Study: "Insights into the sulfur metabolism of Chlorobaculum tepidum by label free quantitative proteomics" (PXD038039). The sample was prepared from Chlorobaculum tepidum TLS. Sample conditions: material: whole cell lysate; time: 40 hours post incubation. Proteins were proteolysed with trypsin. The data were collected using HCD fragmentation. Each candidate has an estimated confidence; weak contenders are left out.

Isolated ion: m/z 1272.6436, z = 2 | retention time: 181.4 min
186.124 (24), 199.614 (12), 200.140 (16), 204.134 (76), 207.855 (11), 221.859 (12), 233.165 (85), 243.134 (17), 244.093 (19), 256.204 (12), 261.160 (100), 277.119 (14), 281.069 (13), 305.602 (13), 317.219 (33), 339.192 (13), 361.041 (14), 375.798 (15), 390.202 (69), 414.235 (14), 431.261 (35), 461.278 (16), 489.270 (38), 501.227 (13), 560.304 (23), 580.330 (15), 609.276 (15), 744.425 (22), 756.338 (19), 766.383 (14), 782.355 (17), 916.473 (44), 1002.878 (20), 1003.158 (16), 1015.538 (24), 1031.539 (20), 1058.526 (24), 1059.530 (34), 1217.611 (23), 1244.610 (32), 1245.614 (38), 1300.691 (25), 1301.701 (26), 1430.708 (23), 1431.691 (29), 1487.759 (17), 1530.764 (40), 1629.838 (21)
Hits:
* FLEVFIDGHWWVVGDALENIGK, high, 99%
PTMs: none; Molecular formula: C122H174N28O32; Theoretical neutral mass: 2543.2849 Da; Matched intensity: 62%; Bond coverage: 12 of 21; Protein match: Chlorosome protein E (csmE, Q46386); Protein's organism: Chlorobaculum tepidum; Residues the ladder does not order: F1-L2, F5-H9, W11-V12, G14-D15, A16-L17, G21-K22
Assigned peaks:
  186.124 y2-H2O
  204.134 y2
  233.165 a2
  243.134 int(LE)
  244.093 int(EN)
  261.160 b2
  317.219 y3
  390.202 b3
  414.235 y4-NH3
  431.261 y4
  461.278 a4
  489.270 b4
  560.304 y5
  744.425 y7
  916.473 y9
  1015.538 y10
  1058.526 b9
  1244.610 b10
  1245.614 b10 13C
  1300.691 y12
  1301.701 y12 13C